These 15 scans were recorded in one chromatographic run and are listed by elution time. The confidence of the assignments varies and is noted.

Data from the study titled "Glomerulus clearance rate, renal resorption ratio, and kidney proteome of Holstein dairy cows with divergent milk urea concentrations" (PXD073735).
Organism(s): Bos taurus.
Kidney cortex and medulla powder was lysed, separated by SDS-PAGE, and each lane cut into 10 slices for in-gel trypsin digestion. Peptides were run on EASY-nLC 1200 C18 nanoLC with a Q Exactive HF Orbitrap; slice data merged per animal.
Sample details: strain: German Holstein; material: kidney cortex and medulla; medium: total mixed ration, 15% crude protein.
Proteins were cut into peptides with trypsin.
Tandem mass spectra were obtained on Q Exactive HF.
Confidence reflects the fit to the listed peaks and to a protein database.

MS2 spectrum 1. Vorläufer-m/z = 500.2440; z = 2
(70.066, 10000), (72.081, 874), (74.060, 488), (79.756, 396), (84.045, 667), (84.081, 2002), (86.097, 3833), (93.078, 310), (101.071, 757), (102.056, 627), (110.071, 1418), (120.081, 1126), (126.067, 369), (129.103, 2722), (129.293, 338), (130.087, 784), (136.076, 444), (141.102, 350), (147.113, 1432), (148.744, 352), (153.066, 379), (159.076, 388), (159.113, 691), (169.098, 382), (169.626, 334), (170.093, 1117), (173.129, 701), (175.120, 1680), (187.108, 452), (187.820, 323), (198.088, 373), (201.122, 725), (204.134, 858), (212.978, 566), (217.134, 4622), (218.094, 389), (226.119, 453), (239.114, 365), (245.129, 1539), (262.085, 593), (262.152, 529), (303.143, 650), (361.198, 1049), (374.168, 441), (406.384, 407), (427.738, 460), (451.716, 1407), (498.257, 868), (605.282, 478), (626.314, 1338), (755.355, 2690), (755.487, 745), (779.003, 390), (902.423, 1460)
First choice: PFEQHWR (prob. 0.99)
Molecular formula: C47H62N14O11; Bond coverage: 6 of 6
Fragment assignments:
- 70.07: imm. P
- 84.05: imm. E-H2O
- 101.07: imm. Q
- 102.06: imm. E
- 110.07: imm. H
- 120.08: imm. F
- 175.12: y1
- 217.13: a2
- 245.13: b2
- 361.20: y2
- 374.17: b3
- 451.72: y6++
- 498.26: y3
- 626.31: y4
- 755.36: y5
- 902.42: y6

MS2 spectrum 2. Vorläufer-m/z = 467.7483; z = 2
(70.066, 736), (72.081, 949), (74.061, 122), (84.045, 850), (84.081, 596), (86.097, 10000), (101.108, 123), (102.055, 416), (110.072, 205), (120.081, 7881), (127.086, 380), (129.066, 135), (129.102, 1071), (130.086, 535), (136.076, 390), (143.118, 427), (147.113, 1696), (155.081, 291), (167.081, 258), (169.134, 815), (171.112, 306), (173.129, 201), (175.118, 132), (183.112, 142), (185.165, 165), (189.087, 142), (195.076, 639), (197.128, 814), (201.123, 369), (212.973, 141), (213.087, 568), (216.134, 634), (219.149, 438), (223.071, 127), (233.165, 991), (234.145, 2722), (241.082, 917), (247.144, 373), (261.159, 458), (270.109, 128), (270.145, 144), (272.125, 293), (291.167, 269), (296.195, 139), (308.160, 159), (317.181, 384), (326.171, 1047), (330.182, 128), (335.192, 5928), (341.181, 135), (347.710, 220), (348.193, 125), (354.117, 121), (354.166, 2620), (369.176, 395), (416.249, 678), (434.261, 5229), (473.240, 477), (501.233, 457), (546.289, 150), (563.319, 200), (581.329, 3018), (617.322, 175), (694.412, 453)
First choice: EE(-h2o)LFVTSK (prob. 0.45); E(-h2o)ELFVTSK (prob. 0.45)
Positional isomers that this scan does not fully resolve.
Fragment assignments for the first candidate:
- 72.08: imm. V
- 74.06: imm. T
- 84.05: imm. E-H2O
- 84.08: imm. K-NH3
- 86.10: imm. L/I
- 101.11: imm. K
- 102.06: a1
- 120.08: imm. F
- 129.10: y1-H2O
- 130.09: y1-NH3
- 147.11: y1
- 173.13: internal VT-CO
- 183.11: internal VT-H2O
- 189.09: internal TS
- 201.12: internal VT
- 213.09: a2
- 216.13: y2-H2O
- 219.15: internal FV-CO
- 223.07: b2-H2O
- 233.17: internal LF-CO
- 234.15: y2
- 241.08: b2
- 247.14: internal FV
- 261.16: internal LF
- 291.17: y5++
- 317.18: y3-H2O
- 326.17: a3
- 330.18: internal FVT-H2O
- 335.19: y3
- 347.71: y6++
- 348.19: internal FVT
- 354.17: b3
- 416.25: y4-H2O
- 434.26: y4
- 473.24: a4
- 501.23: b4
- 563.32: y5-H2O
- 581.33: y5
- 694.41: y6

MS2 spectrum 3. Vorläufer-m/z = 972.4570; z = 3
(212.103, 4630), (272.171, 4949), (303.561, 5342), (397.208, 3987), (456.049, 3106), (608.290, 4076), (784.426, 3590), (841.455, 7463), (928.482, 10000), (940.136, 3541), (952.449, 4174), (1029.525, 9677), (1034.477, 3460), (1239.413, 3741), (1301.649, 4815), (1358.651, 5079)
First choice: PVEAAMVSAAGPGSGSGMGGGSATSGPGTGSLPR (prob. 0.60)
Fragment assignments:
- 212.10: internal GPG
- 272.17: y2
- 397.21: b4
- 784.43: y8
- 841.46: y9
- 928.48: y10
- 1029.53: y11
- 1301.65: y15
- 1358.65: y16

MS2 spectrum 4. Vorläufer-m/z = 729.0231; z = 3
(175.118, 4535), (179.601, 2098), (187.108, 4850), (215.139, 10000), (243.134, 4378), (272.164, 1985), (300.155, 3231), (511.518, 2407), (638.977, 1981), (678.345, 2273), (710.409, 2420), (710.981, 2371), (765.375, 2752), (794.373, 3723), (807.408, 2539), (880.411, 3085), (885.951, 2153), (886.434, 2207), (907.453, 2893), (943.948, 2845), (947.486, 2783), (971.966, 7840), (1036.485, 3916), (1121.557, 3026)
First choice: LEGDQISSPHDVLAEYQQR (prob. 0.99)
Molecular formula: C93H145N27O34; Bond coverage: 10 of 18
Fragment assignments:
- 175.12: y1
- 215.14: a2
- 243.13: b2
- 272.16: a3
- 300.16: b3
- 678.35: y11++
- 765.38: y13++
- 794.37: y6
- 885.95: y15++
- 907.45: y7
- 971.97: y17++
- 1036.49: y18++
- 1121.56: y9

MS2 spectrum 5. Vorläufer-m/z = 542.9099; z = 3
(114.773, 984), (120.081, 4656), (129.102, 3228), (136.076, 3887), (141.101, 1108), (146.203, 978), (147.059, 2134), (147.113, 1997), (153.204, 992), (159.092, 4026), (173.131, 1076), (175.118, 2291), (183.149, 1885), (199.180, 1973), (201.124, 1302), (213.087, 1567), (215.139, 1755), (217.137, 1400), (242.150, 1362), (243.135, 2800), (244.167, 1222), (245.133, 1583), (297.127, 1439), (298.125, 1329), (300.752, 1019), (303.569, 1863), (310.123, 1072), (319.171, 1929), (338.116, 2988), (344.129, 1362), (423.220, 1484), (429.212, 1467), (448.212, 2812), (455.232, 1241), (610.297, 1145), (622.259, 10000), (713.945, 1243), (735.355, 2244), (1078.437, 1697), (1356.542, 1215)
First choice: YC(pam)PIPDMLC(pam)ESGR at M+1 (prob. 0.99)
Molecular formula: C68H108N18O22S3; Bond coverage: 5 of 12
Fragment assignments:
- 136.08: imm. Y
- 175.12: y1
- 310.12: a2
- 319.17: y3
- 338.12: b2
- 423.22: internal PIPD
- 448.21: y4
- 622.26: y5

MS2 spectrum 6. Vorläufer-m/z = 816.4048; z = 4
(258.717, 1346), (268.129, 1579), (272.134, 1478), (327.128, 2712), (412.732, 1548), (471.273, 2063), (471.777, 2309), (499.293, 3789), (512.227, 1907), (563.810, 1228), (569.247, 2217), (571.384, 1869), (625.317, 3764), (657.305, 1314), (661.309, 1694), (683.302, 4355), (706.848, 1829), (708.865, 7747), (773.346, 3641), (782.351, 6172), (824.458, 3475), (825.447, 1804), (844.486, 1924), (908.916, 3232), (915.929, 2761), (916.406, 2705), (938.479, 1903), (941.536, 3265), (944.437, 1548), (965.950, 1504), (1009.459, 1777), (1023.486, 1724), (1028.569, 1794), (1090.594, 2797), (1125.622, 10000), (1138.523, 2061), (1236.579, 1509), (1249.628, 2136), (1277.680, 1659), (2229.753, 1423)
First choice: RDPSSHDIN(deam)GGVEPTPSTVSTPSPSADLLGLR at M+2 (prob. 0.90)
Molecular formula: C137H222N40O52; Bond coverage: 9 of 31
Fragment assignments:
- 272.13: b2
- 471.27: y9++
- 471.78: y9++ 13C
- 512.23: b9++
- 569.25: b11++
- 683.30: b13++
- 773.35: b15-H2O++
- 782.35: b15++
- 844.49: y8
- 916.41: b18-NH3++
- 941.54: y9
- 1009.46: b20-NH3++
- 1028.57: y10
- 1125.62: y11

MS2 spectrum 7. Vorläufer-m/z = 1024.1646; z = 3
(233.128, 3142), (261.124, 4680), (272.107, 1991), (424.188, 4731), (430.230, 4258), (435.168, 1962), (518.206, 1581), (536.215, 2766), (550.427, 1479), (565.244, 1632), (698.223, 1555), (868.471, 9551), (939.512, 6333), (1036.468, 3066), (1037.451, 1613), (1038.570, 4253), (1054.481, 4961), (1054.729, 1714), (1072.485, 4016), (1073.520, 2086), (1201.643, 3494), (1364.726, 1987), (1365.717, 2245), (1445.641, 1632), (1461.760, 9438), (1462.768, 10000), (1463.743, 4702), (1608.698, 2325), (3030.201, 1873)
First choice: ETTSHNSLTTPC(pam)YTPYYVAPEVLGPEK at M+2 (prob. 0.90)
Molecular formula: C137H206N32O46S; Bond coverage: 8 of 26
Fragment assignments:
- 233.13: internal PY-CO
- 261.12: internal PY
- 272.11: internal PC(pam)
- 424.19: internal PYY
- 430.23: y4
- 435.17: internal PC(pam)Y
- 536.22: internal TPC(pam)Y
- 868.47: y8
- 939.51: y9
- 1038.57: y10
- 1054.48: b10-H2O
- 1072.49: b10
- 1201.64: y11
- 1364.73: y12
- 1365.72: y12 13C
- 1461.76: y13
- 1462.77: y13 13C

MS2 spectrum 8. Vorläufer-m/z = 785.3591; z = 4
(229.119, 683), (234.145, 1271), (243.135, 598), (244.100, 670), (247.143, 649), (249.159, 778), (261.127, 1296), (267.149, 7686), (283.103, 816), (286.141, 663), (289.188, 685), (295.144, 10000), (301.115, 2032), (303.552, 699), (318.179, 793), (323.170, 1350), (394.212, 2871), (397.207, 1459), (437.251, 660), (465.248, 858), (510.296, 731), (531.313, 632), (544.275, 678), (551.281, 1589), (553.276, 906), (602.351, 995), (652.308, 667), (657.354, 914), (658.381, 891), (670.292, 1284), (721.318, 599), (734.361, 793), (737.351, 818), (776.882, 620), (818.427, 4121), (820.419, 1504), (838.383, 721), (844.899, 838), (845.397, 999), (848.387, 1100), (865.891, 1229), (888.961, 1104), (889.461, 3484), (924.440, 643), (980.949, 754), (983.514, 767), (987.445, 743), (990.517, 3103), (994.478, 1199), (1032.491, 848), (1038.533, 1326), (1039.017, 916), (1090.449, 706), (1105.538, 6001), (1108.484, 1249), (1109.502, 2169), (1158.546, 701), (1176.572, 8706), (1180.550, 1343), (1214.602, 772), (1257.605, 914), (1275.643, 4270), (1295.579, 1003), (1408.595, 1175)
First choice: N(deam)GQPESEDKYGTTPPQLDADSSYFLYSK (prob. 0.85)
Molecular formula: C138H200N32O52; Bond coverage: 12 of 27
Fragment assignments:
- 234.15: y2
- 283.10: b3-H2O
- 301.12: b3
- 397.21: y3
- 510.30: y4
- 657.35: y5
- 820.42: y6
- 865.89: b16++
- 889.46: y7-H2O
- 994.48: y8
- 1109.50: y9
- 1180.55: y10
- 1295.58: y11
- 1408.60: b13

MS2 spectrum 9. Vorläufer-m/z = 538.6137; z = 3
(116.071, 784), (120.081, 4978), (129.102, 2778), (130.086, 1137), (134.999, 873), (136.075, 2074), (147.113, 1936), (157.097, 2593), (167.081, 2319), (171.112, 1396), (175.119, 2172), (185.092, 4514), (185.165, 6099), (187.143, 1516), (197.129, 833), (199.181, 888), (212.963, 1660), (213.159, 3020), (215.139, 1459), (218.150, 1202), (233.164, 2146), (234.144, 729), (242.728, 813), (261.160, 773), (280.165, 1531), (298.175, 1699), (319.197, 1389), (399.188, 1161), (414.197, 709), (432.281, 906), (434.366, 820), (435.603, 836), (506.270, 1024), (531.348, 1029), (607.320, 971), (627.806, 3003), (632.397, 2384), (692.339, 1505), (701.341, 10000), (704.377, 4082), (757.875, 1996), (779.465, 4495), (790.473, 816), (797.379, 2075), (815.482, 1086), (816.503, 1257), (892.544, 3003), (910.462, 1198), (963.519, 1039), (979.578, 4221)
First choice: VLFASQEIPTSPFR and a sodium ion in place of a proton (+21.982 Da), position not fixed by the fragments (prob. 0.90)
Fragment assignments:
- 120.08: imm. F
- 157.10: internal SP-CO
- 167.08: internal SP-H2O
- 175.12: y1
- 185.09: internal SP
- 185.17: a2
- 213.16: b2
- 233.16: internal LF-CO
- 261.16: internal LF
- 506.27: y4
- 607.32: y5
- 627.81: y11++
- 692.34: y12-H2O++
- 701.34: y12++
- 704.38: y6
- 757.88: y13++
- 797.38: b7
- 910.46: b8

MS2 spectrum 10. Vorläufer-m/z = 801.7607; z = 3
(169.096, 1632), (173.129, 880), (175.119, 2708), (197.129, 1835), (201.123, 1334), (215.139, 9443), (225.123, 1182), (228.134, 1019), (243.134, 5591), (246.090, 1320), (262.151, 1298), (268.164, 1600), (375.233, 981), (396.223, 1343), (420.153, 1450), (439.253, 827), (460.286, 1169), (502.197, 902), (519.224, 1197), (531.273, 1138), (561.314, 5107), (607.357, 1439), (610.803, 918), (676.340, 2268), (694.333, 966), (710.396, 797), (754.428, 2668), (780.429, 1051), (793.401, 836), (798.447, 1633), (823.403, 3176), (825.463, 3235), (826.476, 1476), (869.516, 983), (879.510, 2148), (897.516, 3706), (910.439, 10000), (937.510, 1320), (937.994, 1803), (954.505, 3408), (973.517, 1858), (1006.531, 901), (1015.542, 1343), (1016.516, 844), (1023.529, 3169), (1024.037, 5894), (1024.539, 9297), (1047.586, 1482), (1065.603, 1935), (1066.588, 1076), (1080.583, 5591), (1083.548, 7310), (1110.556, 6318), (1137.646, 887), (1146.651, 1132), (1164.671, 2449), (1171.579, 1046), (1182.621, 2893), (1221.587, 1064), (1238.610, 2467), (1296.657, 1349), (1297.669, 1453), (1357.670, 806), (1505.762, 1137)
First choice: EIITANRVPAVQSLSFDWISR at M+1 (prob. 0.99)
Molecular formula: C108H172N30O32; Bond coverage: 17 of 20
Fragment assignments:
- 169.10: internal PA
- 173.13: internal SL-CO
- 175.12: y1
- 197.13: internal VP
- 201.12: internal SL
- 215.14: a2
- 225.12: b2-H2O
- 228.13: internal VQ
- 243.13: b2
- 262.15: y2
- 268.16: internal VPA
- 375.23: y3
- 396.22: internal PAVQ
- 439.25: b4-H2O
- 561.31: y4
- 610.80: y10-H2O++
- 676.34: y5
- 780.43: b7-H2O
- 798.45: b7
- 823.40: y6
- 869.52: a8
- 879.51: b8-H2O
- 897.52: b8
- 910.44: y7
- 937.99: y16++
- 973.52: y17++
- 1023.53: y8
- 1024.04: y18++
- 1024.54: y18++ 13C
- 1047.59: b10-H2O
- 1065.60: b10
- 1080.58: y19++
- 1110.56: y9
- 1146.65: b11-H2O
- 1164.67: b11
- 1221.59: y10-NH3
- 1238.61: y10
- 1505.76: y13

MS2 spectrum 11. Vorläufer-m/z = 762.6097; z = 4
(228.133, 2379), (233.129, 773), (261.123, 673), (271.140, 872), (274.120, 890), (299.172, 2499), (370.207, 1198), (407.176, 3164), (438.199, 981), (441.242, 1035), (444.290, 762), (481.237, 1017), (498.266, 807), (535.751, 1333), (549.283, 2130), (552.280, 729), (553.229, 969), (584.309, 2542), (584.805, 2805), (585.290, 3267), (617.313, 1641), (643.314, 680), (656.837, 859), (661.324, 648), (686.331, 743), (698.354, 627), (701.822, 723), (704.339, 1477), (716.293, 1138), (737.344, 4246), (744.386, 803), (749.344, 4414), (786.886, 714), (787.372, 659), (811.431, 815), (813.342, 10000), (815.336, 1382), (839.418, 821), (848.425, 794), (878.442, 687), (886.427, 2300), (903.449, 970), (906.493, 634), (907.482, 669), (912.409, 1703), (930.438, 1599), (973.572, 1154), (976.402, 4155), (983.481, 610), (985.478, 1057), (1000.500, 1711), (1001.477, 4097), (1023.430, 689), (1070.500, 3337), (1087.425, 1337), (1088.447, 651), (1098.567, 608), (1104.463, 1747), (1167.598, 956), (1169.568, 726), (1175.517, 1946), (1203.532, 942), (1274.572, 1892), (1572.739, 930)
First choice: YPGWLSPEAC(pam)VQAVQAAVQYPYDM(ox)GSK at M+2 (prob. 0.98)
Molecular formula: C137H201N33O42S2; Bond coverage: 16 of 26
Fragment assignments:
- 228.13: internal VQ
- 233.13: a2
- 261.12: b2
- 271.14: internal QAA
- 274.12: internal C(pam)V
- 299.17: internal VQA
- 370.21: internal AVQA
- 407.18: y7++
- 438.20: y4
- 553.23: y5
- 617.31: b5
- 686.33: b6-H2O
- 704.34: b6
- 716.29: y6
- 737.34: y13++
- 749.34: y7-CH4SO
- 786.89: y14++
- 813.34: y7
- 886.43: y16++
- 912.41: b8-H2O
- 930.44: b8
- 976.40: y8
- 983.48: b9-H2O
- 1001.48: b9
- 1087.43: y9-NH3
- 1104.46: y9
- 1175.52: b10
- 1203.53: y10
- 1274.57: b11
- 1572.74: b14

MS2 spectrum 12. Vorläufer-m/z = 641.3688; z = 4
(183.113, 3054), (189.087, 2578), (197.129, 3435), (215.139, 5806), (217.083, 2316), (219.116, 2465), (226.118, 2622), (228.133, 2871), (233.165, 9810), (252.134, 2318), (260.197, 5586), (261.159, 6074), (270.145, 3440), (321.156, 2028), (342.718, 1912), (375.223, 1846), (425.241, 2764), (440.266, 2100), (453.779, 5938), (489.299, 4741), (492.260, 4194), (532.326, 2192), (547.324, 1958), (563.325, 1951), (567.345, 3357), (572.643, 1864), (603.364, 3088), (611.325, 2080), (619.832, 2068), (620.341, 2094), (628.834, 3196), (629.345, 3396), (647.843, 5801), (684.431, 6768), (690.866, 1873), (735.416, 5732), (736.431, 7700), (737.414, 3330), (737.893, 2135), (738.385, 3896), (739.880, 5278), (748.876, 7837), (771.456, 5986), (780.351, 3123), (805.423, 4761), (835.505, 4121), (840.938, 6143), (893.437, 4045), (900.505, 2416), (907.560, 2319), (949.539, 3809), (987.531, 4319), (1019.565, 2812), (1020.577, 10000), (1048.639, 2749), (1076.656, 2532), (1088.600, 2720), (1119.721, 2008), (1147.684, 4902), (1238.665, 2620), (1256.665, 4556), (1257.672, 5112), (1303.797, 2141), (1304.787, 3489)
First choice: GVAGALRPLVQAAVPATSESPVLDLK at M+3 (prob. 0.90)
Molecular formula: C114H195N31O35; Bond coverage: 12 of 25
Fragment assignments:
- 228.13: b3
- 252.13: internal PAT-H2O
- 260.20: y2
- 270.15: internal PAT
- 342.72: y6++
- 375.22: y3
- 425.24: internal PVLD
- 567.35: b12++
- 619.83: y12-H2O++
- 628.83: y12++
- 684.43: y6
- 735.42: y21+++
- 736.43: b16++
- 771.46: y7
- 835.51: b9
- 900.51: y8
- 987.53: y9
- 1088.60: y10
- 1238.67: y12-H2O
- 1256.67: y12
- 1257.67: y12 13C
- 1303.80: b14

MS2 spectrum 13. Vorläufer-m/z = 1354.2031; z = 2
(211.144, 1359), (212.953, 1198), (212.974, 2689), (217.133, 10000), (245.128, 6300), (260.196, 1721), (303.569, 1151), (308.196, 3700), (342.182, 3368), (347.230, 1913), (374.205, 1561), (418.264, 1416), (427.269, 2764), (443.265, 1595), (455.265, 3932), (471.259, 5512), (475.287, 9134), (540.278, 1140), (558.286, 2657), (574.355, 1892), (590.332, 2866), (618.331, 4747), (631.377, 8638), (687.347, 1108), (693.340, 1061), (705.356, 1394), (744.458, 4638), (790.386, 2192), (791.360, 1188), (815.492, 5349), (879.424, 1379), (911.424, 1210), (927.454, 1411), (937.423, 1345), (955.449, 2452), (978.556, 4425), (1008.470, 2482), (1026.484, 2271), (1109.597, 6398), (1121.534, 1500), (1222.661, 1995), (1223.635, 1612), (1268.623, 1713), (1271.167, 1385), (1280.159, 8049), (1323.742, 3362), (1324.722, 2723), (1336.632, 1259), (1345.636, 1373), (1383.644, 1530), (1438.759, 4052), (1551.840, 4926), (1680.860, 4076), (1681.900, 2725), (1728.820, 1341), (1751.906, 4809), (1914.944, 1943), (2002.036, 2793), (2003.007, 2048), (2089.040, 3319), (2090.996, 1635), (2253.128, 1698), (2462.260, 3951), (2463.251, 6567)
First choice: FPPLYSSYAELDTIMYALGVGASIK at M+1 (prob. 0.90)
Molecular formula: C127H192N26O37S; Bond coverage: 21 of 24
Fragment assignments:
- 211.14: internal PL
- 217.13: a2
- 245.13: b2
- 260.20: y2
- 308.20: internal PPL
- 342.18: b3
- 347.23: y3
- 374.21: internal PLY
- 418.26: y4
- 427.27: a4
- 455.27: b4
- 471.26: internal PPLY
- 475.29: y5
- 574.36: y6
- 590.33: a5
- 618.33: b5
- 631.38: y7
- 687.35: b6-H2O
- 705.36: b6
- 744.46: y8
- 815.49: y9
- 927.45: a8
- 955.45: b8
- 978.56: y10
- 1008.47: b9-H2O
- 1026.48: b9
- 1109.60: y11
- 1268.62: b11
- 1271.17: y24-H2O++
- 1280.16: y24++
- 1323.74: y13
- 1383.64: b12
- 1438.76: y14
- 1551.84: y15
- 1680.86: y16
- 1728.82: b15
- 1751.91: y17
- 2002.04: y19
- 2089.04: y20
- 2462.26: y23
- 2463.25: y23 13C

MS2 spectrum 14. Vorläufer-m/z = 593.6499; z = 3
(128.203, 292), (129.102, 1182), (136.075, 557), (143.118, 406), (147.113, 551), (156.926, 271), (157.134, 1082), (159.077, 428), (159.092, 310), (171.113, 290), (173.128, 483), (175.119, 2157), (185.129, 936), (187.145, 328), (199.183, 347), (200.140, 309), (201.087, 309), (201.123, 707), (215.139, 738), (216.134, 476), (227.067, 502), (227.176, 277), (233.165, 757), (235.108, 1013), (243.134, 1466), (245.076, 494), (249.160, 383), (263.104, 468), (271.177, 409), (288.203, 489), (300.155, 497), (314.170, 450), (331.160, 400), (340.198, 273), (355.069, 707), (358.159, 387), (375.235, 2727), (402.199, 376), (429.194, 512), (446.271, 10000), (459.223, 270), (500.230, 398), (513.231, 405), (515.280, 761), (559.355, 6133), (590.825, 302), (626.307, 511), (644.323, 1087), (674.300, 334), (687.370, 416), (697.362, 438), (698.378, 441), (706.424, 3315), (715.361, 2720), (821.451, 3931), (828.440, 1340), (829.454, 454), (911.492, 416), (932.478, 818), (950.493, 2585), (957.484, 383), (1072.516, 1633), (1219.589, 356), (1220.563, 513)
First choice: SKDALEALEDFLASLR at M+1 (prob. 0.99)
Molecular formula: C78H128N20O27; Bond coverage: 14 of 15
Fragment assignments:
- 157.13: internal AL-CO
- 159.08: internal AS
- 173.13: internal SL-CO
- 175.12: y1
- 185.13: internal AL
- 201.09: internal EA
- 201.12: internal SL
- 215.14: internal LE-CO
- 216.13: b2
- 227.07: internal ED-H2O
- 235.11: internal DF-CO
- 243.13: internal LE
- 245.08: internal ED
- 263.10: internal DF
- 271.18: y2-NH3
- 288.20: y2
- 300.16: internal DAL
- 314.17: internal ALE
- 331.16: b3
- 358.16: internal LED
- 375.24: y3
- 402.20: b4
- 429.19: internal DALE
- 446.27: y4
- 515.28: b5
- 559.36: y5
- 644.32: b6
- 687.37: a7
- 706.42: y6
- 715.36: b7
- 821.45: y7
- 828.44: b8
- 932.48: y8-H2O
- 950.49: y8
- 957.48: b9
- 1072.52: b10
- 1219.59: b11

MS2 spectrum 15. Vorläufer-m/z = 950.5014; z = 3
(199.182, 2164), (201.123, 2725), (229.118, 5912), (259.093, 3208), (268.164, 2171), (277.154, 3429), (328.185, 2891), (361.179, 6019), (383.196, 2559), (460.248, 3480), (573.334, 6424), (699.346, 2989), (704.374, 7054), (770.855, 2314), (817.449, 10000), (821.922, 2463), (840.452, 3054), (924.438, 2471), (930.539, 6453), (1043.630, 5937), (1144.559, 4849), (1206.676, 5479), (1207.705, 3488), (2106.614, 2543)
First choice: DLVQQNNTLIEEMLYLIIMLVGER at M+2 (prob. 0.35); DLVQQNN(deam)TLIEEMLYLIIMLVGER at M+1 (prob. 0.20); DLVQQN(deam)NTLIEEMLYLIIMLVGER at M+1 (prob. 0.20); DLVQQ(deam)NNTLIEEMLYLIIMLVGER at M+1 (prob. 0.05)
Deamidation and a 13C precursor both add about 1 Da.
Fragment assignments for the first candidate:
- 201.12: a2
- 229.12: b2
- 259.09: internal EE
- 277.15: internal LY
- 328.19: b3
- 361.18: y3
- 460.25: y4
- 573.33: y5
- 704.37: y6
- 817.45: y7
- 930.54: y8
- 1043.63: y9
- 1206.68: y10